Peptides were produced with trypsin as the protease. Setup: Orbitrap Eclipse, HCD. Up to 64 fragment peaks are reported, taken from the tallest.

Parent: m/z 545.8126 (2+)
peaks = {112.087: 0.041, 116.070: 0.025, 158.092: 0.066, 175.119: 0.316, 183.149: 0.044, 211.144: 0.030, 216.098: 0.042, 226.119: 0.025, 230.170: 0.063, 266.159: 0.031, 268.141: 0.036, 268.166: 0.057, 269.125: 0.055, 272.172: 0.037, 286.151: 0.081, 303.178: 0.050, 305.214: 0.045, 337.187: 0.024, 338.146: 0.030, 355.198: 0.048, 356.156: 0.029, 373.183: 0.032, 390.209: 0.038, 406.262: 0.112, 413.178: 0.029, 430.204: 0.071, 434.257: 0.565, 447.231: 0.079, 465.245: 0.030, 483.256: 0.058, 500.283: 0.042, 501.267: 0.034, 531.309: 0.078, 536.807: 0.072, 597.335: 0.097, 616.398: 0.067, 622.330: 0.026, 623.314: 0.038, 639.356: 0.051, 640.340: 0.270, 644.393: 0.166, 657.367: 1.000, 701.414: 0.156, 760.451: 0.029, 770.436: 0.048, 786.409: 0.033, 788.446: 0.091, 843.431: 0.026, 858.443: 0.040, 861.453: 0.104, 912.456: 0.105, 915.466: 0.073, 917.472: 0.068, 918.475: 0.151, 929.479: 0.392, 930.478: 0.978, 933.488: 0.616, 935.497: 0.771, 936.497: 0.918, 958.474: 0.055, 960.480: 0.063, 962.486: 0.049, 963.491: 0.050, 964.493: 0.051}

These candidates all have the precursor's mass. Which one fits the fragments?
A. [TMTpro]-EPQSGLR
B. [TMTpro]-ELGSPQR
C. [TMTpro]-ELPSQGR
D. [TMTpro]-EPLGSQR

Answer: D, [TMTpro]-EPLGSQR.

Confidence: 99%
Ions assigned: imm(R-NH3) 112.087; y1-NH3 158.092; y1 175.119; internal PLG 268.166; y2-NH3 286.151; y2 303.178; tag ion 305.214; internal PLGS 355.198; y3-NH3 373.183; y3 390.209; a1 406.262; y4-NH3 430.204; b1 434.257; y4 447.231; internal PLGSQ 483.256; b2 531.309; precursor-H2O^2 536.807; a3 616.398; y6-H2O 639.356; y6-NH3 640.340; b3 644.393; y6 657.367; b4 701.414; a5 760.451; b5-H2O 770.436; b5 788.446